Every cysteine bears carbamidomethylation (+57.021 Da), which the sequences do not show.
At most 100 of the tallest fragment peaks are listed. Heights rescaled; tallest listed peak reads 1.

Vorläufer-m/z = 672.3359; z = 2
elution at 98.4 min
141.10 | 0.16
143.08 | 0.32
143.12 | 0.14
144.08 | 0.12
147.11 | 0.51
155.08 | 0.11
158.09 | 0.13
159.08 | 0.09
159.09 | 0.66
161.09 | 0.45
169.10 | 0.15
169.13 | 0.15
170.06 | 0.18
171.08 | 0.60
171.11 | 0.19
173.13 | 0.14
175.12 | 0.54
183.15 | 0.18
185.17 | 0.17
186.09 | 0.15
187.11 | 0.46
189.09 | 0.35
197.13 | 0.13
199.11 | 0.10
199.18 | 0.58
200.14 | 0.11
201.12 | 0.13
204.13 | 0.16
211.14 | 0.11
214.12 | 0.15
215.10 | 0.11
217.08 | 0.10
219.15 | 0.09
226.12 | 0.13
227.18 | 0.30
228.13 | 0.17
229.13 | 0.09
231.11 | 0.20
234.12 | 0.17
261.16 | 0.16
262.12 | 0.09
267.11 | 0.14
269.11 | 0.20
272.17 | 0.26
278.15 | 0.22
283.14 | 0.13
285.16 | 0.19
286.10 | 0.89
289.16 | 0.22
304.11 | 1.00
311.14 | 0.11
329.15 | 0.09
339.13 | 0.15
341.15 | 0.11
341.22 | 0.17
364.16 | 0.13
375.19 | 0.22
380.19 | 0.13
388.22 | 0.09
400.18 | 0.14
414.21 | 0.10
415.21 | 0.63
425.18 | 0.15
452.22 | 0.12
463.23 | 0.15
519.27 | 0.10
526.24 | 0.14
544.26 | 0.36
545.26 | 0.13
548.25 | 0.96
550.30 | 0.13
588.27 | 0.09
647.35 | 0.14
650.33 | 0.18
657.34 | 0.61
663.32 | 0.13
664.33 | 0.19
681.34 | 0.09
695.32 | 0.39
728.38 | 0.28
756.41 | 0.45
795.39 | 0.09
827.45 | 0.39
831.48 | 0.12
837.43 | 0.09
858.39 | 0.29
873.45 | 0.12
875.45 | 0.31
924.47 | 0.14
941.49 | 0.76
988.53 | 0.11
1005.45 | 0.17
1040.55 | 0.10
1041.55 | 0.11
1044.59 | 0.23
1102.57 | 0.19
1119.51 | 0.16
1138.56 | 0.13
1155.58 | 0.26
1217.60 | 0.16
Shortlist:
1) STDVNAVLEHMK [firm]
Formula: C56H94N16O20S
Calculated mass: 1342.6551 Da
Explained intensity: 38%
From protein: Glucose-6-phosphate isomerase (778462, Q2F5I6)
Observed mass: 1342.657 Da
Annotation: y1 at 147.11 | a2 at 161.09 | b2-H2O at 171.08 | b2 at 189.09 | y2 at 278.15 | internal-VNA at 285.16 | b3-H2O at 286.10 | b3 at 304.11 | internal-DVN at 329.15 | internal-LEH at 380.19 | internal-DVNA at 400.18 | y3 at 415.21 | y4-H2O at 526.24 | y4 at 544.26 | b6 at 588.27 | y5 at 657.34 | y6 at 756.41 | y7 at 827.45 | y8-NH3 at 924.47 | y8 at 941.49 | y9 at 1040.55 | y9 isotope at 1041.55 | y10-NH3 at 1138.56 | y10 at 1155.58

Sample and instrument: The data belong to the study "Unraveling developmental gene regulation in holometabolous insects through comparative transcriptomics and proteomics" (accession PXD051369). Origin (species): Bombyx mori. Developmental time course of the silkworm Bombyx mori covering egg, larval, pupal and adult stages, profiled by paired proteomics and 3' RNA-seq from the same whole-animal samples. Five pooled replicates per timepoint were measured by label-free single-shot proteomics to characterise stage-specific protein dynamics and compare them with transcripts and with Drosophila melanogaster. Protease used: trypsin. Fragmentation was carried out by HCD, with Orbitrap Exploris 480 as the instrument.